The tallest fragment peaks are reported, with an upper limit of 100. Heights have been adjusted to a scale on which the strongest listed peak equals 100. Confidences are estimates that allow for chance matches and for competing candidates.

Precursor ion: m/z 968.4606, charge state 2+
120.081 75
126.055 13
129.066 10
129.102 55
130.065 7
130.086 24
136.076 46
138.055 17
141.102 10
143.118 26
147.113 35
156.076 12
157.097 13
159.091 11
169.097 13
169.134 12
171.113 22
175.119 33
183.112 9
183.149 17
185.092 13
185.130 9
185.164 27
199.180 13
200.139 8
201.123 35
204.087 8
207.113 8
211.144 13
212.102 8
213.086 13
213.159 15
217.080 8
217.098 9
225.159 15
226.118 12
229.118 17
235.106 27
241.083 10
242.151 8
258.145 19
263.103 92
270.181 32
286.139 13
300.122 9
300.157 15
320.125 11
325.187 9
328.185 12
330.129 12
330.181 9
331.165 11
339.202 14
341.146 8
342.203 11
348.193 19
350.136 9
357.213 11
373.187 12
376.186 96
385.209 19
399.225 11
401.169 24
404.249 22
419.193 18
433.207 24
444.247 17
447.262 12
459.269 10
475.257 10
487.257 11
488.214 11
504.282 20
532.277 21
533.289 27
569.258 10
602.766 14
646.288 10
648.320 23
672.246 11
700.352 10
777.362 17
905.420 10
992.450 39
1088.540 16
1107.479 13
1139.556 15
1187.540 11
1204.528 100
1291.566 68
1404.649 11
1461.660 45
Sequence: FDIVGLSPDSQEDESGIK
ID confidence: 99%
Mods: none
Elemental formula: C83H130N20O33
Calculated monoisotopic mass: 1934.9109 Da
Precursor error: -2.2 ppm
Bond coverage: 14 of 17
Protein match: Acyl-protein thioesterase 1 (Lypla1, P97823)
Protein positions: 73-90
Precursor neutral mass: 1934.907 Da
Annotated peaks:
- 120.081: imm(F)
- 129.102: y1-H2O
- 130.086: y1-NH3
- 143.118: internal GL-CO
- 147.113: y1
- 157.097: internal VG
- 171.113: internal GL
- 183.112: internal LS-H2O
- 185.092: internal SP
- 185.164: internal IV-CO
- 201.123: internal LS
- 213.086: internal PD
- 213.159: internal IV
- 217.080: internal ES
- 229.118: internal DI
- 235.106: a2
- 258.145: internal GLS
- 263.103: b2
- 270.181: internal IVG
- 328.185: internal DIV
- 348.193: a3
- 357.213: internal VGLS
- 376.186: b3
- 385.209: internal DIVG
- 404.249: y4
- 447.262: a4
- 475.257: b4
- 488.214: y9-NH3 2+
- 504.282: a5
- 532.277: b5
- 533.289: y5
- 602.766: y11 2+
- 646.288: y12 2+
- 648.320: y6
- 672.246: internal PDSQED
- 777.362: y7
- 905.420: y8
- 992.450: y9
- 1107.479: y10
- 1204.528: y11
- 1291.566: y12
- 1404.649: y13
- 1461.660: y14

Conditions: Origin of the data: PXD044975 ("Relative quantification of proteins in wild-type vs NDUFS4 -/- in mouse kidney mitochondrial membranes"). The specimen is from Mus musculus. Experimental condition: material: kidney mitochondrial membranes; genotype: wild type; health: healthy; time: age 4-5 weeks. Peptides were generated by digestion with trypsin. Instrument: Q Exactive HF, HCD.